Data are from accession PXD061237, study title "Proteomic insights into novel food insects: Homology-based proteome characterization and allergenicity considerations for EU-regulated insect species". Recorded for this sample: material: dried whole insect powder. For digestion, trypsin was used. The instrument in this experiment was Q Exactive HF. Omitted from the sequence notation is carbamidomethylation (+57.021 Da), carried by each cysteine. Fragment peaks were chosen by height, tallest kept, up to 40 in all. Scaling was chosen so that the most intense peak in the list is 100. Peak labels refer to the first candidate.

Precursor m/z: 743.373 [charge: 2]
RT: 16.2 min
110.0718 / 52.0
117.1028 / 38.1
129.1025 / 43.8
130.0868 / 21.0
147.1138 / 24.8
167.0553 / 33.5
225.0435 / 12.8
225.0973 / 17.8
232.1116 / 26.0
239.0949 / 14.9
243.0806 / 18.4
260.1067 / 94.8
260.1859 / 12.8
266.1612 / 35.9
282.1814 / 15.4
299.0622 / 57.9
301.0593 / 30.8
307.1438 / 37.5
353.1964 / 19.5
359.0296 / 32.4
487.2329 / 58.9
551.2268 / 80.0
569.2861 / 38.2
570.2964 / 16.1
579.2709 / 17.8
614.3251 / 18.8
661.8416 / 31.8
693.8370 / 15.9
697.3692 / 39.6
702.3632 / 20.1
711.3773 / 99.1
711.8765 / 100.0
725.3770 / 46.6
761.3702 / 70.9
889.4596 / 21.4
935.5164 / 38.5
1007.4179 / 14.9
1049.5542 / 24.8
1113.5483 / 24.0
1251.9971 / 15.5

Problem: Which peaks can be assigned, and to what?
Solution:
147.1138: y1 +K
307.1438: y2 +C
551.2268: y4 +PM(+15.99)
761.3702: y6 +PL
889.4596: y7 +K
1113.5483: y9 +SH
693.8370: y11 2+ +CI
260.1067: b2 +VC
725.3770: b6
935.5164: b8 +PL
129.1025: y1-H2O
130.0868: y1-NH3
487.2329: y4-CH4SO
697.3692: y6-CH4SO
1049.5542: y9-CH4SO
661.8416: y11-CH4SO 2+
579.2709: b5-H2O
232.1116: a2
711.3773: parent-CH4SO 2+
353.1964: int. SHK
110.0718: immonium H
711.8765: parent-CH4SO 2+ 13C

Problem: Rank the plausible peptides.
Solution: VCISHKPLPM(+15.99)CK
Reliability: confident, 98%

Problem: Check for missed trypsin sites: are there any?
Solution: No missed sites.

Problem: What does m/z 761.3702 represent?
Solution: m/z 761.3702 is labelled y6, which refers to the last 6 residues (PLPMCK), charge 1+.

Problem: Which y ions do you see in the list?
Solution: y1, y2, y4, y6, y7, y9 and y11.

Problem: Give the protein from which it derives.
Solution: Vitellogenin B (A0A4Y5R7W2, Locusta migratoria), residues 1285 to 1296.